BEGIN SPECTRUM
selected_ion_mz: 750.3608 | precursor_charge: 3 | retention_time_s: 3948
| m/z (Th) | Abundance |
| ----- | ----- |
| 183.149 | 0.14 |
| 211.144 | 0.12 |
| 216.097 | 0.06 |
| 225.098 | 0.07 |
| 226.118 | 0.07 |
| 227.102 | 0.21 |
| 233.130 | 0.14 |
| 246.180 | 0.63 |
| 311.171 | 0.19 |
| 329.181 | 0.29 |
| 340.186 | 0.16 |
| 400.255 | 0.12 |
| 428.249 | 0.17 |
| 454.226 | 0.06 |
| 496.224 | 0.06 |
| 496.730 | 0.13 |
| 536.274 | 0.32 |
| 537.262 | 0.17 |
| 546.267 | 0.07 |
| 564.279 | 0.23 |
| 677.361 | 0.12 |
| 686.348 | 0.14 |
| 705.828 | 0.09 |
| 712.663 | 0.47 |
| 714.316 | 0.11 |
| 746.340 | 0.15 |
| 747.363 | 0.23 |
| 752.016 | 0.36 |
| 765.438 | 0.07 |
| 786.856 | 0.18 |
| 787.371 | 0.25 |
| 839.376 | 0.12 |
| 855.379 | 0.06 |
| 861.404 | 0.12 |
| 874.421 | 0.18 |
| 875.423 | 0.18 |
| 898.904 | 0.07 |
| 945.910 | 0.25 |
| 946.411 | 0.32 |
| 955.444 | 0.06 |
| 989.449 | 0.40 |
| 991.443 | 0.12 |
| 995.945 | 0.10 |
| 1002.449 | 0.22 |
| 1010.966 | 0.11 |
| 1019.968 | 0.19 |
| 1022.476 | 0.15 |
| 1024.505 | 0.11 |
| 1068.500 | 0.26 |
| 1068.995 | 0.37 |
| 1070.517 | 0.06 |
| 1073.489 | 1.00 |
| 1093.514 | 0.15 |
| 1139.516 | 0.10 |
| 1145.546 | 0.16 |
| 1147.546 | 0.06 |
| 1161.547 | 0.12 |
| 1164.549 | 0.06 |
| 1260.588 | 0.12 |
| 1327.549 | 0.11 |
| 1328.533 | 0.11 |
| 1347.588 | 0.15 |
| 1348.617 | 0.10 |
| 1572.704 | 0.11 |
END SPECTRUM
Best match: LPELSHPQSDGVDSTSHTDVK
Assignment confidence: very strong
Modifications: none | Calculated mass: 2248.0608 Da | Order not fixed by the main ion series: P7-Q8, S14-T15, S16-D19, V20-K21
Labelled peaks: {"y2": 246.180, "y6": 686.348, "y8": 874.421, "y9": 989.449, "y11": 1145.546, "y12": 1260.588, "y13": 1347.588, "y15": 1572.704, "y15++": 786.856, "y16++": 855.379, "y17++": 898.904, "y18++": 955.444, "y19++": 1019.968, "y20++": 1068.500, "y20+++": 712.663, "b2": 211.144, "b3": 340.186, "b6": 677.361, "b11": 1161.547, "b19++": 1002.449, "y10-H2O": 1070.517, "y11-H2O++": 564.279, "y19-H2O++": 1010.966, "a2": 183.149, "y8 13C": 875.423, "y20++ 13C": 1068.995}

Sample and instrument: In terms of species, the sample is from Homo sapiens. Recorded for this sample: strain: K562; treatment: none (nuclear proteome); extract: nuclear extract, FASP digest; method: label-free, SAX fractionation; fraction: SAX pH 8. Proteolytic enzyme: trypsin. The spectra were recorded with HCD fragmentation.